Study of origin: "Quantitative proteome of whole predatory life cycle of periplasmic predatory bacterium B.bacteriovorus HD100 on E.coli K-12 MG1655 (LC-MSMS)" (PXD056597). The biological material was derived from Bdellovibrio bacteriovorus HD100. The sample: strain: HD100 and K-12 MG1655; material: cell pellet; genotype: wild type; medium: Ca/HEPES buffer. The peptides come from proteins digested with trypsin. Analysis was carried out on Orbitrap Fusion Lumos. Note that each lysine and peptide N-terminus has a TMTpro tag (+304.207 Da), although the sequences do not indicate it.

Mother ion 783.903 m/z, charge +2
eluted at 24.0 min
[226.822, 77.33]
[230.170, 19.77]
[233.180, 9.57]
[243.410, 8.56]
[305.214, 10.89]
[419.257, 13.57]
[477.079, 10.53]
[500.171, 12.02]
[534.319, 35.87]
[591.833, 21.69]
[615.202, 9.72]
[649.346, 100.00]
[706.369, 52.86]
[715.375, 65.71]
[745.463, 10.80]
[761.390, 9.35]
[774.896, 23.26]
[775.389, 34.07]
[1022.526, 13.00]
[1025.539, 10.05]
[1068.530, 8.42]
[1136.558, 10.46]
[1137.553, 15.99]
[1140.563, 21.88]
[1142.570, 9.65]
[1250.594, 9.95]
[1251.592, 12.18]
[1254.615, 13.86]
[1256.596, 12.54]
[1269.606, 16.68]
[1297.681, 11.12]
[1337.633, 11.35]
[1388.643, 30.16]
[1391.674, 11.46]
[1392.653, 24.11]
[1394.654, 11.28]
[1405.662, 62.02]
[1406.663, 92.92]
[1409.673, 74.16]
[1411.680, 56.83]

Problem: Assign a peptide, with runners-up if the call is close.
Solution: NTKDDDNH, 0.98

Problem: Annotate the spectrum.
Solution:
305.214	tag ion
419.257	b1
500.171	y4
534.319	b4++
591.833	b5++
615.202	y5
649.346	b6++
706.369	b7++
774.896	precursor-H2O++
775.389	precursor-NH3++
1297.681	b6

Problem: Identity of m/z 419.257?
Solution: The m/z 419.257 peak is b1, meaning the first residue (N), charge 1+.

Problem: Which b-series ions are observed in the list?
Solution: b1, b4, b5, b6 and b7.